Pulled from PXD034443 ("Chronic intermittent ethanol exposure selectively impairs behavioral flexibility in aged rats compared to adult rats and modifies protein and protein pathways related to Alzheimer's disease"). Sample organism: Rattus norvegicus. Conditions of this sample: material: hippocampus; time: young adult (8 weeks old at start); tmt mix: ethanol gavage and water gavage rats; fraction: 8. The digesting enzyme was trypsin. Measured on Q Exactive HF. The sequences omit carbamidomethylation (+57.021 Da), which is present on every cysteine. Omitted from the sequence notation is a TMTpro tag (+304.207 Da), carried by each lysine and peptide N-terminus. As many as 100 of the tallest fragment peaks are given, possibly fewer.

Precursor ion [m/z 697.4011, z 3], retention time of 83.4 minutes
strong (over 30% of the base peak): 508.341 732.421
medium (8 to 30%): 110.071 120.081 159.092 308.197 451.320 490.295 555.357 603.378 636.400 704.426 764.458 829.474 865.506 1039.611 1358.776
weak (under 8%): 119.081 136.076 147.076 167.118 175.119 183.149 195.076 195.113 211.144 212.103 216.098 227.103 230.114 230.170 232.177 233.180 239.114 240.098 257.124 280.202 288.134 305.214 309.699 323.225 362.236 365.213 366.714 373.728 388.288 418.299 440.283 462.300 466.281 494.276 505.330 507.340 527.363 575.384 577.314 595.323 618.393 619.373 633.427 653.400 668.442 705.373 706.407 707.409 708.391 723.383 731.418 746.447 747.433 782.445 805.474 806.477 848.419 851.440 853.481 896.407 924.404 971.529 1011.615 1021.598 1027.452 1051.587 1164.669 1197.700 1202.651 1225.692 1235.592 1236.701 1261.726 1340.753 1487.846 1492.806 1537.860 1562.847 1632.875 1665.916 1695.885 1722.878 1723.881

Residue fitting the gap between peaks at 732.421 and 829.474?
The spacing comes out at 97.053. That corresponds to proline (P), residue mass 97.053.

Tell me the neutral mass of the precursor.
(m/z − 1.00728) × 3 = 2089.181 Da.

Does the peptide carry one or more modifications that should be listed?
Nope.

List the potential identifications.
GQLEPPLWTQQGK
ID confidence: 99%

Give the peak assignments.
451.320 → y1 +K
508.341 → y2 +G
636.400 → y3 +Q
764.458 → y4 +Q
865.506 → y5 +T
1051.587 → y6 +W
1164.669 → y7 +L
1261.726 → y8 +P
1358.776 → y9 +P
362.236 → b1 +G
490.295 → b2 +Q
603.378 → b3 +L
732.421 → b4 +E
829.474 → b5 +P
1039.611 → b7 +PL
1225.692 → b8 +W
618.393 → y3-18
619.373 → y3-17
746.447 → y4-18
747.433 → y4-17
1340.753 → y9-18
1021.598 → b7-18
462.300 → a2
575.384 → a3
704.426 → a4
1011.615 → a7
1197.700 → a8
167.118 → int PP-28
183.149 → int PL-28
195.113 → int PP
211.144 → int PL
212.103 → int TQ-18
227.103 → int EP
230.114 → int TQ
257.124 → int QQ
288.134 → int WT
308.197 → int PPL
494.276 → int PPLW
595.323 → int PPLWT
723.383 → int PPLWTQ
159.092 → imm W
305.214 → cleaved tag